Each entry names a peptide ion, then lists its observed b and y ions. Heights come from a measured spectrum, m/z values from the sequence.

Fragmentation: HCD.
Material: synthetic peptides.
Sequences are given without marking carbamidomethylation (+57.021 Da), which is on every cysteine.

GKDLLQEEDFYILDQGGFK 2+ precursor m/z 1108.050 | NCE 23
527.319	424	b5
536.283	999	y5
651.310	830	y6
655.377	363	b6
764.394	990	y7
784.420	444	b7
877.478	424	y8
913.463	415	b8
1028.490	959	b9
1040.541	342	y9
1187.609	418	y10
1431.679	309	y12
1451.705	441	b12
1564.789	228	b13

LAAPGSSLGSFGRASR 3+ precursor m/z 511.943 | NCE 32
175.119	26	y1
185.128	311	b2
256.166	60	b3
333.188	8	y3
419.220	52	y8++
475.762	36	y9++
519.278	69	y10++
562.794	112	y11++
591.305	428	y12++
639.831	999	y13++
675.350	346	y14++
710.868	183	y15++

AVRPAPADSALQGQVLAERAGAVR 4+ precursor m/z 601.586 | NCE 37
171.113	57	b2
175.119	270	y1
274.187	13	y2
296.682	68	b6++
315.196	56	y6++
327.214	121	b3
332.200	35	b7++
379.717	26	y7++
389.714	26	b8++
402.246	45	y4
415.236	132	y8++
433.230	91	b9++
468.749	37	b10++
471.778	165	y9++
473.283	74	y5
495.304	290	b5
521.312	127	y10++
585.341	104	y11++
592.357	15	b6
613.852	999	y12++
663.394	112	b7
677.881	794	y13++
734.423	334	y14++
745.077	18	y22+++
769.942	66	y15++
778.421	257	b8
813.458	108	y16++
829.464	13	y8
865.453	136	b9
870.971	32	y17++
906.490	26	y18++
936.490	302	b10
1049.574	44	b11

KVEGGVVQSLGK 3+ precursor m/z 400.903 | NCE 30
147.113	211	y1
204.134	501	y2
228.171	20	b2
316.192	22	y6++
317.218	187	y3
404.250	580	y4
414.235	76	b4
471.256	440	b5
532.309	471	y5
570.325	999	b6
631.377	253	y6
669.393	138	b7

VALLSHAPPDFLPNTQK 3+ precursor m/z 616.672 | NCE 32
147.113	43	y1
171.113	263	b2
275.171	39	y2
284.197	79	b3
294.161	171	y5++
311.190	9	b6++
346.708	12	b7++
350.703	18	y6++
376.219	109	y3
395.235	9	b8++
397.281	9	b4
443.761	3	b9++
484.313	5	b5
490.262	73	y4
501.274	32	b10++
530.277	26	y9++
574.809	9	b11++
578.803	148	y10++
587.315	999	y5
614.322	7	y11++
621.372	49	b6
682.852	14	y12++
692.409	314	b7
700.399	88	y6
726.367	18	y13++
782.910	11	y14++
789.462	17	b8
839.452	41	y15++
847.467	56	y7
874.970	34	y16++
962.494	35	y8
1001.541	131	b10
1059.547	61	y9
1148.610	112	b11
1156.600	250	y10
1227.637	38	y11
1261.694	10	b12
1451.728	3	y13

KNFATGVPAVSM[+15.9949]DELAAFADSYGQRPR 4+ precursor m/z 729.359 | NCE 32
175.119	96	y1
272.172	136	y2
408.224	148	b8++
432.228	222	y7++
562.298	68	b5
598.794	181	y10++
614.953	54	y16+++
619.320	309	b6
634.313	445	y11++
643.964	62	y17+++
669.831	646	y12++
718.388	999	b7
726.373	440	y13++
733.016	410	y20+++
790.894	484	y14++
848.408	873	y15++
863.448	193	y7
886.478	524	b9
921.926	262	y16++
933.459	953	b18++
965.442	867	y17++
978.475	71	y8
985.547	573	b10
1014.976	307	y18++
1050.494	173	y19++
1099.021	277	y20++

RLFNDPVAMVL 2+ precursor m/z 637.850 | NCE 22
132.102	79	y1
231.170	671	y2
362.211	72	y3
372.195	40	b6++
421.730	85	b7++
457.248	520	b8++
522.768	560	b9++
572.303	540	b10++
646.331	60	b5
842.452	155	b7
913.489	613	b8
1044.530	999	b9
1143.598	57	b10

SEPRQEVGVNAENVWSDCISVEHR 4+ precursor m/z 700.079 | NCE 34
175.119	640	y1
217.082	465	b2
312.178	420	y2
441.220	423	y3
442.217	188	b8++
540.289	209	y4
551.751	114	y9++
584.291	70	b11++
598.294	169	b5
627.321	999	y5
644.791	305	y10++
694.325	97	y11++
727.337	600	b6
740.405	259	y6
751.346	103	y12++
755.368	80	b14++
826.405	294	b7
848.408	69	b15++
883.427	942	b8
900.436	404	y7
982.495	356	b9
1015.463	412	y8
1096.538	116	b10
1102.495	887	y9
1288.574	641	y10
1387.642	78	y11

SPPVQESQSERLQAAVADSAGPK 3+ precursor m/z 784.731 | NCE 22
185.092	224	b2
282.145	64	b3
381.213	78	b4
509.272	70	b5
638.314	90	b6
645.320	102	y7
733.865	166	b13++
744.389	104	y8
750.394	54	y15++
769.384	133	b14++
804.902	142	b15++
815.426	145	y9
854.437	159	b16++
857.940	195	y17++
886.463	89	y10
889.955	86	b17++
922.461	160	y18++
986.490	175	y19++
1036.024	85	y20++
1084.551	999	y21++
1127.605	52	y12

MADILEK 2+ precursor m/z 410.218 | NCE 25
147.113	70	y1
203.085	143	b2
276.155	103	y2
318.112	60	b3
389.239	115	y3
431.196	11	b4
502.324	121	y4
617.350	565	y5
688.388	999	y6

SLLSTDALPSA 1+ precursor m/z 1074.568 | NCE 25
274.140	350	y3
387.224	197	y4
617.314	136	b6
688.351	931	b7
801.435	999	b8
985.520	105	b10